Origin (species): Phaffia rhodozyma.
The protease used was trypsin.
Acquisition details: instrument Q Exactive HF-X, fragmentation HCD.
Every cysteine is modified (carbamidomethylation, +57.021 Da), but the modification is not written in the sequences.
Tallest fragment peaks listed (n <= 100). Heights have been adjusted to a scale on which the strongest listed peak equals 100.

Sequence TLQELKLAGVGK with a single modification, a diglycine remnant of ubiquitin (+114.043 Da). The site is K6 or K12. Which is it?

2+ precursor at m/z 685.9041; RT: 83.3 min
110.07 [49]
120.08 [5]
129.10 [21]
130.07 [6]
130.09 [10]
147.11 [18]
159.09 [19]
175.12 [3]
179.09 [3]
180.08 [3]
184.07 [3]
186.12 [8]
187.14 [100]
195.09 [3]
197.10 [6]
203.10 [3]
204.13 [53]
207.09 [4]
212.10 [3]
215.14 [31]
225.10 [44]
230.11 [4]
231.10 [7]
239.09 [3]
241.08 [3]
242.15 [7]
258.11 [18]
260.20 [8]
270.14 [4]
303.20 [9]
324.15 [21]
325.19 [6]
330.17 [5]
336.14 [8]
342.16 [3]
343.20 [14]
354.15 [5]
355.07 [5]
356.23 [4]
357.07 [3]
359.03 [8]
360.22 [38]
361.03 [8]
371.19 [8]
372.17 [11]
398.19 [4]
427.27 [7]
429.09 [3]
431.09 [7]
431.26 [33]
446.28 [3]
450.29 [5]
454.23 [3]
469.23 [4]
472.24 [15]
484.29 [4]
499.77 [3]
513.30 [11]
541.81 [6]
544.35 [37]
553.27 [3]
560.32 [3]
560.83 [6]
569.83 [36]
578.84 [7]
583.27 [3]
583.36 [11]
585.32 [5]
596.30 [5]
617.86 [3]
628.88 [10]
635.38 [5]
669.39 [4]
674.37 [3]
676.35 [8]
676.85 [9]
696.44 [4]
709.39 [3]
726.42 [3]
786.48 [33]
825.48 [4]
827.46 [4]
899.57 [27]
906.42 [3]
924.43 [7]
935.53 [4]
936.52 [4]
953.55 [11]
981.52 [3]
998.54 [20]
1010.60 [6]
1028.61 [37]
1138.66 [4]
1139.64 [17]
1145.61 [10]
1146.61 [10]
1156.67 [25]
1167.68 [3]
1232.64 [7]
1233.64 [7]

The site turns out to be K6: TLQELK[GG]LAGVGK. Compatible with y(2)+ at 204.13, y(4)+ at 360.22 and y(6)+ at 544.35: K6. Not compatible: K12.

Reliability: near certain, 99%
Labelled peaks: 147.11 [y(1)+ +K], 204.13 [y(2)+ +G], 303.20 [y(3)+ +V], 360.22 [y(4)+ +G], 431.26 [y(5)+ +A], 544.35 [y(6)+ +L], 786.48 [y(7)+ +K[GG]], 899.57 [y(8)+ +L], 450.29 [y(8)++], 1028.61 [y(9)+ +E], 1156.67 [y(10)+ +Q], 578.84 [y(10)++], 635.38 [y(11)++ +L], 215.14 [b(2)+ +TL], 343.20 [b(3)+ +Q], 472.24 [b(4)+ +E], 585.32 [b(5)+ +L], 827.46 [b(6)+ +K[GG]], 1167.68 [b(10)+], 129.10 [y(1)-H2O+], 130.09 [y(1)-NH3+], 186.12 [y(2)-H2O+], 1010.60 [y(9)-H2O+], 1138.66 [y(10)-H2O+], 1139.64 [y(10)-NH3+], 569.83 [y(10)-H2O++], 325.19 [b(3)-H2O+], 454.23 [b(4)-H2O+], 187.14 [a(2)+], 230.11 [internal-QE-CO], 242.15 [internal-LQ], 258.11 [internal-QE], 356.23 [internal-LK[GG]], 371.19 [internal-LQE], 427.27 [internal-K[GG]LA], 484.29 [internal-K[GG]LAG]